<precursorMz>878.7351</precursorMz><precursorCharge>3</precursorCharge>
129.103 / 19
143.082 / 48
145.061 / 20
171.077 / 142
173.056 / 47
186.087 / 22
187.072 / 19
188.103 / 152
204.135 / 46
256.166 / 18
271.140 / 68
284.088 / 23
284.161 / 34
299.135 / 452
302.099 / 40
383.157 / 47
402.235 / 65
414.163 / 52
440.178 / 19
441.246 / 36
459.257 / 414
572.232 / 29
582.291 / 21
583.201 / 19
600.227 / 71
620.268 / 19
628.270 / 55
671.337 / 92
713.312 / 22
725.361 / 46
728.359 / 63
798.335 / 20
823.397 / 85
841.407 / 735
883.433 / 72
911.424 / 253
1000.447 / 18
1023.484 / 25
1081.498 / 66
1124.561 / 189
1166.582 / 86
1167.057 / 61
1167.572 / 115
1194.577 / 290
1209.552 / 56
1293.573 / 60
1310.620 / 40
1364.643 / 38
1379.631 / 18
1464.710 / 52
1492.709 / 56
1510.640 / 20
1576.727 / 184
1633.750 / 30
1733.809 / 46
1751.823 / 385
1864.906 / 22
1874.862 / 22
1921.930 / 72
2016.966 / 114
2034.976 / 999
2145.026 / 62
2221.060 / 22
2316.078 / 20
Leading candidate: DGEP(ox)GQP(ox)GLP(ox)GRDGEP(ox)GLP(ox)GPDGPTGK (confidence 0.70); other (confidence 0.30)
Measured neutral mass: 2633.183 Da
Peak labels:
129.103 y1-H2O
143.082 int. P(ox)G-CO
145.061 a2
171.077 int. P(ox)G
173.056 b2
186.087 int. GQ
187.072 int. GE
204.135 y2
284.088 b3-H2O
284.161 int. P(ox)GL
299.135 int. P(ox)GQ
302.099 b3
383.157 int. P(ox)GPD
402.235 y4
440.178 int. P(ox)GPDG
441.246 y5-H2O
459.257 y5
572.232 a6
582.291 int. P(ox)GQP(ox)GL
583.201 b6-NH3
600.227 b6
628.270 int. P(ox)GRDGE
671.337 y7
728.359 y8
823.397 y9-H2O
841.407 y9
1124.561 y12
1167.057 y24++
1209.552 b12
1310.620 y14
1510.640 b15
1733.809 y18-H2O
1751.823 y18
1864.906 y19
1921.930 y20
2016.966 y21-H2O
2034.976 y21
2145.026 y22-H2O
2316.078 y24-NH3

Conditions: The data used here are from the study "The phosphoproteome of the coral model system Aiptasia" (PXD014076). Sample from Exaiptasia diaphana. Phosphoproteomics of the sea anemone Aiptasia comparing aposymbiotic (symbiont-free) and symbiotic anemones. Sample conditions: material: whole anemones; extract: TiO2 phosphopeptide enrichment after high pH fractionation. The sample was digested using trypsin. Fragment peaks have been charge-reduced to 1+ wherever their charge could be determined.